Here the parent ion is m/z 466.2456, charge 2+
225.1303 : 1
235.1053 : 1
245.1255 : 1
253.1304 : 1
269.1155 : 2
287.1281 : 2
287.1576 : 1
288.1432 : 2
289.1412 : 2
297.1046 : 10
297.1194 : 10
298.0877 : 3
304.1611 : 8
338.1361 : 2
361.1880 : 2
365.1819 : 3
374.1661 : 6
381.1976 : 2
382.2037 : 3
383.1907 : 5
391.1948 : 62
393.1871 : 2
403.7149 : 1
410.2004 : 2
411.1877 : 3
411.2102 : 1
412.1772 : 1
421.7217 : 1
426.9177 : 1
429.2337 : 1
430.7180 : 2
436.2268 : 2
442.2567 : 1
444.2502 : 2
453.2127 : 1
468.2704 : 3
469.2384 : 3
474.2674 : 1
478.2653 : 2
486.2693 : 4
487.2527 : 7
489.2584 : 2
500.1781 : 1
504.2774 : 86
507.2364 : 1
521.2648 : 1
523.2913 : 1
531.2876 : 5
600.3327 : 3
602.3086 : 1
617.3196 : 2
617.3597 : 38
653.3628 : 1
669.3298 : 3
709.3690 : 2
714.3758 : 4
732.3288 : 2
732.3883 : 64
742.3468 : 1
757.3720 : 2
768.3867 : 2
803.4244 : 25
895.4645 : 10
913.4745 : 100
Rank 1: QADLLSER [very strong]
Chemical formula: C38H66N12O15; Monoisotopic mass: 930.4771 Da; Backbone bonds with an ion: 7 of 7; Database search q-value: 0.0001; Observed mass: 930.477 Da; Order not fixed by the main ion series: none
Fragment matches: 297.1194 b3-H2O, 304.1611 y2, 374.1661 y3-NH3, 391.1948 y3, 410.2004 b4-H2O, 411.1877 b4-NH3, 429.2337 int DLLS, 486.2693 y4-H2O, 487.2527 y4-NH3, 504.2774 y4, 523.2913 b5-H2O, 600.3327 y5-NH3, 617.3597 y5, 714.3758 y6-H2O, 732.3883 y6, 757.3720 b7, 803.4244 y7

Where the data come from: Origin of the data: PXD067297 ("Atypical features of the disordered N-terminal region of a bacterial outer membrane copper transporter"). The specimen is from Caulobacter vibrioides NA1000. Experimental condition: strain: NA1000; medium: PYE. Digested with trypsin. These spectra were measured on timsTOF Pro.